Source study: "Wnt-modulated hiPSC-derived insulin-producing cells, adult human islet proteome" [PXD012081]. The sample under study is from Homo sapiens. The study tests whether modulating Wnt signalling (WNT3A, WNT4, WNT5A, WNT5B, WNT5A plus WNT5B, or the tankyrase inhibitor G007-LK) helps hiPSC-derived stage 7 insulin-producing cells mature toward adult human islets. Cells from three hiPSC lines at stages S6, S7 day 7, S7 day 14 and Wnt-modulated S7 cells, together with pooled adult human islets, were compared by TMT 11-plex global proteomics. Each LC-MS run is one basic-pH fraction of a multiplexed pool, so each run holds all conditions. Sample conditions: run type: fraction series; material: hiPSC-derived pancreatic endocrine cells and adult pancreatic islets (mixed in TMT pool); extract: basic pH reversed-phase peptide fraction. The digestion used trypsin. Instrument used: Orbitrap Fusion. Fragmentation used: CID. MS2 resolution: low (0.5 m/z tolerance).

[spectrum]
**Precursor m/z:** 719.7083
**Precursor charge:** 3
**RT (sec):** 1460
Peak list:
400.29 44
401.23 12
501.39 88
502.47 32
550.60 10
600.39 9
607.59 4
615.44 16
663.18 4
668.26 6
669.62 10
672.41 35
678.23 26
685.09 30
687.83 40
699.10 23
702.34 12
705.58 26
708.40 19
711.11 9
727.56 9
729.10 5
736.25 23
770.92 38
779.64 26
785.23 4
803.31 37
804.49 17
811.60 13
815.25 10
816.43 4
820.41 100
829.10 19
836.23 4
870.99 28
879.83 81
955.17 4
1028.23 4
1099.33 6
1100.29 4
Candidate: (+229.16)-QGSITSPQANEQSVTPQR
Certainty: 0.99
Formula: C86[13C]4H150N27[15N]O33 | Calculated monoisotopic mass: 2156.1025 Da | Mass error: +0.3 ppm | Explained intensity: 48% | Bond coverage: 8 of 17 | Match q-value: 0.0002 | From protein: Serine/arginine repetitive matrix protein 2 (SRRM2, Q9UQ35) | Location: 852-869 | Taxon: Homo sapiens
Assigned peaks: y3+ 400.29, y4+ 501.39, y5+ 600.39, y12++ 678.23, b4+ 615.44, b6+ 803.31, b9++ 550.60, b10++ 607.59, b12++ 736.25, b13++ 779.64, b15++ 879.83, b11-H2O++ 663.18, y3+ M+1 401.23, y4+ M+1 502.47, b6+ M+1 804.49